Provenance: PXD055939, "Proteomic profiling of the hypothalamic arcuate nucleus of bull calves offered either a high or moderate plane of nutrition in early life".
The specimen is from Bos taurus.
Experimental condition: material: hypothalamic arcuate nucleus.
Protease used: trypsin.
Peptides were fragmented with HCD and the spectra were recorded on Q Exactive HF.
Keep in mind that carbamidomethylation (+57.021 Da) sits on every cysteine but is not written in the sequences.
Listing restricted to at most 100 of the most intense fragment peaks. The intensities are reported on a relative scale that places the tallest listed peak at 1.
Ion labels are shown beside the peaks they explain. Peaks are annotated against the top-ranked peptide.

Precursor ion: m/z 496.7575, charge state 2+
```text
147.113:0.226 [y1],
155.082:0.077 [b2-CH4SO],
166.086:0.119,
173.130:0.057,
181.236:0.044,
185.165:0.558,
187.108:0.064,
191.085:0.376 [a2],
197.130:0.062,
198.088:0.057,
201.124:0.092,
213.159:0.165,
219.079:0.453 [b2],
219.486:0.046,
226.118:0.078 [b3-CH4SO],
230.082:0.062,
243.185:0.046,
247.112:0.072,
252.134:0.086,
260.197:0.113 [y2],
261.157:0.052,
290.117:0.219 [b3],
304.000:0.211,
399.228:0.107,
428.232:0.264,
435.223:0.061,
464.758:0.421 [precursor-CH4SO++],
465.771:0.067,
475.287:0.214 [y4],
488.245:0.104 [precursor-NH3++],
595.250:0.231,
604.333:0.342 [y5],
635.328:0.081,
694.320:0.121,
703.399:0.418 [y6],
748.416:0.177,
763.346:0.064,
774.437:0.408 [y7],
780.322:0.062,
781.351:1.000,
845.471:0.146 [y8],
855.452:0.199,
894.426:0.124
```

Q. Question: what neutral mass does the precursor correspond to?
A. Mass (neutral) 991.500 Da, computed as (m/z − 1.00728) × 2.

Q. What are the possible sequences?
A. M(ox)AAVESQLK (99%)

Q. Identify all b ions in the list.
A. b2 and b3.